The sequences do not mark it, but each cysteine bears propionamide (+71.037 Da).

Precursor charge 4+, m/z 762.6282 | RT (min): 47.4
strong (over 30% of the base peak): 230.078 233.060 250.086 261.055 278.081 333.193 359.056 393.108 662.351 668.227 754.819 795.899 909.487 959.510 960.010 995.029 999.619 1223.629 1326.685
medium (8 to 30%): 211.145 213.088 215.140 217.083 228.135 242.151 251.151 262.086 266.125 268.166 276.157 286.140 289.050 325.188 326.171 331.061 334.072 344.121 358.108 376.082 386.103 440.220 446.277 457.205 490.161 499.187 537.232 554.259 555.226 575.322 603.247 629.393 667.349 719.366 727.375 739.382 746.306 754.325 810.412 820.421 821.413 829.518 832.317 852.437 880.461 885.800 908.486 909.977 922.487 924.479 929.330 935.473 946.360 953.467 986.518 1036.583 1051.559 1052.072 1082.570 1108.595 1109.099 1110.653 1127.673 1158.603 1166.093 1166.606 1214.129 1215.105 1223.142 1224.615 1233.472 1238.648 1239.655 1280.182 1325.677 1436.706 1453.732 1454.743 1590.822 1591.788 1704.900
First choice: NM(diox)DPLNDNIATLLHQSSDKFVSELWK (90%)
Elemental formula: C133H207N35O45S
Theoretical neutral mass: 3046.4706 Da
Protein: Myosin-9 (MYH9, P35579)
Protein positions: 588-613
Assigned peaks: 278.081 = b2; 995.029 = y17(2+); 393.108 = b3; 333.193 = y2; 960.010 = y16(2+) 13C; 795.899 = y13(2+); 662.351 = y5; 230.078 = internal ND; 250.086 = a2; 959.510 = y16(2+); 1326.685 = y11 13C; 261.055 = b2-NH3; 1325.677 = y11; 885.800 = y23(3+); 908.486 = y7; 1223.142 = y21(2+); 211.145 = internal PL; 852.437 = y14(2+); 446.277 = y3; 946.360 = b8; 1109.099 = y19(2+) 13C; 986.518 = y17-NH3(2+); 1454.743 = y12 13C; 376.082 = b3-NH3; 344.121 = internal NDN; 213.088 = internal DP; 554.259 = internal PLNDN; 1453.732 = y12; 325.188 = internal PLN; 1036.583 = y8; 490.161 = b4; 832.317 = b7; 603.247 = b5; 1108.595 = y19(2+); 1436.706 = y12-NH3; 1051.559 = y18(2+); 215.140 = internal TL; 251.151 = internal LH; 266.125 = internal HQ; 929.330 = b8-NH3; 326.171 = internal DPL; 228.135 = internal LN; 727.375 = y12(2+); 457.205 = internal LNDN; 1166.093 = y20(2+); 575.322 = y4; 1239.655 = y10 13C; 1238.648 = y10; 1214.129 = y21-H2O(2+); 217.083 = internal SE

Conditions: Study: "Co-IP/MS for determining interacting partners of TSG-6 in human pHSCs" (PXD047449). Origin (species): Homo sapiens. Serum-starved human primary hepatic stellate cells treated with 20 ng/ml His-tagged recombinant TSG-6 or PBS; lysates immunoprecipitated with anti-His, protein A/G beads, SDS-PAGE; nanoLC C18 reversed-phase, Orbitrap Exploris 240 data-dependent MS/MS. Conditions of this sample: material: primary hepatic stellate cells; treatment: vehicle (PBS); time: 1 h; extract: anti-His tag co-immunoprecipitation. The protease used was trypsin. Ions fragmented via HCD.